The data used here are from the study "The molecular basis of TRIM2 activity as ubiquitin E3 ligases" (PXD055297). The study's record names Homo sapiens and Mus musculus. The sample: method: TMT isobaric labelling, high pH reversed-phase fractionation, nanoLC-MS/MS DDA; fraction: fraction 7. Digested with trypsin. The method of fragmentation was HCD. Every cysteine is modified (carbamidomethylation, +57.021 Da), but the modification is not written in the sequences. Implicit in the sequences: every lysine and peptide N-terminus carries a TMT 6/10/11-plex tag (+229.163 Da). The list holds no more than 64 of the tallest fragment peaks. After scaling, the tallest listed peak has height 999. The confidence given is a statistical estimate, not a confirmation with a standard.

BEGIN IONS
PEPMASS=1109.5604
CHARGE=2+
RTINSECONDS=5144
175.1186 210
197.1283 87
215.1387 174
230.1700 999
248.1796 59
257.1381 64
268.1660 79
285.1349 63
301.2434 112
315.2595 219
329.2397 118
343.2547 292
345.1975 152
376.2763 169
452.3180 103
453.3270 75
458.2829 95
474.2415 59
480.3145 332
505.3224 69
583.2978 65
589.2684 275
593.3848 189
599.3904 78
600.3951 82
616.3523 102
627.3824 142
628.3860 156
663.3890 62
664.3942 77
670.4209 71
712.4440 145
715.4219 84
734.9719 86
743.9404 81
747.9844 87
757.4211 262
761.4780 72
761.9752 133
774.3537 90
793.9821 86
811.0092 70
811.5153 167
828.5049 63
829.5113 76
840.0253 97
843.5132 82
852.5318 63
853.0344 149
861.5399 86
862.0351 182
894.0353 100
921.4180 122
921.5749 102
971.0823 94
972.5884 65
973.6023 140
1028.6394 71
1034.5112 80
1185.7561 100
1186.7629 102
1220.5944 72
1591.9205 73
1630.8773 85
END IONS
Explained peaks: y1 175.12, y7 757.42, b1 345.20, b2 474.24, b3 589.27, b6 774.35, b7 921.42, b8 1034.51, whole tag 230.17
Top candidate: DEDAGGFIANLEPVALSDR
Est. probability: 0.90
Modified residues: only the fixed ones
Bonds covered: 8 of 18
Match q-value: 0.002
Protein's organism: Mus musculus
Neutral mass: 2217.106 Da
Order not shown by the fragments: A4-G6, A9-E12, P13-D18